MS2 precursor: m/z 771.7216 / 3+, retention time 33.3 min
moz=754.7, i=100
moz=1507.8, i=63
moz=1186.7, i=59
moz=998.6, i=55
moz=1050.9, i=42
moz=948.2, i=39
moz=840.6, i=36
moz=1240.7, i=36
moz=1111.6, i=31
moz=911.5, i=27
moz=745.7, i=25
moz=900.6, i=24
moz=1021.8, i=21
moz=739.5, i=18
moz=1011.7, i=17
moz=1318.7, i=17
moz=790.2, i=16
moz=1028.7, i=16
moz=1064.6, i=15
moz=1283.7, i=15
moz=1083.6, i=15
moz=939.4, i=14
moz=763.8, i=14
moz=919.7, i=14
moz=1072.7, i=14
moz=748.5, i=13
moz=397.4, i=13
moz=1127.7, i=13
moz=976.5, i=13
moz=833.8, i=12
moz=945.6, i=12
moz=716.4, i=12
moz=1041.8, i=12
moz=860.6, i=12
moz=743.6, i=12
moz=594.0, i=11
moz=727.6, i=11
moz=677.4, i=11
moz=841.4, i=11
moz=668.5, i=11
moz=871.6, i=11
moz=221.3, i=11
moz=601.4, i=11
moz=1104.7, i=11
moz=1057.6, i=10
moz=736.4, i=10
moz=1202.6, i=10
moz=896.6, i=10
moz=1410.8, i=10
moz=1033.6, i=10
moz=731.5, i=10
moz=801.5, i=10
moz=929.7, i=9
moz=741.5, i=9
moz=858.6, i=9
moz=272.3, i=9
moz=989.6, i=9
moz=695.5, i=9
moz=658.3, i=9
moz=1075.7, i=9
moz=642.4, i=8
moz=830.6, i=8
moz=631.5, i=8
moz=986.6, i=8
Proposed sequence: AVTFGGDSAPGLEISATANEIHR
Estimated confidence: firm
Other candidates: none
Modified residues: none | Backbone bonds with an ion: 14 of 22 | Order taken from the database: A1-T3, G6-D7, A18-R23
Fragment assignments: b3 (272.3) | b14²⁺ (658.3) | y5 or y12-H2O²⁺ (668.5) | y12²⁺ (677.4) | y6 (739.5) | y14-H2O²⁺ (745.7) | y14²⁺ (754.7) | y15²⁺ (790.2) | y16²⁺ (833.8) | y7 (840.6) | y7 13C (841.4) | b19-H2O²⁺ (871.6) | y8 (911.5) | y18²⁺ (919.7) | y19²⁺ (948.2) | y9 (998.6) | y20²⁺ (1021.8) | y10 (1111.6) | b13 (1202.6) | y11 (1240.7) | y13 (1410.8) | y14 (1507.8)

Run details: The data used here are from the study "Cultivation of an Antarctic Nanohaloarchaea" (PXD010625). The sample: run type: fraction series; organism: Candidatus Nanohaloarchaeum antarcticus with Halorubrum lacusprofundi (enrichment co-culture); material: cells (whole cell protein extract); extract: SDS-PAGE gel slice, in-gel trypsin digest; fraction: gel slice 52-95 kDa. The proteins were cleaved with trypsin. Acquired on Orbitrap Fusion Lumos. Fragment masses are of low resolution, good to about 0.5 m/z.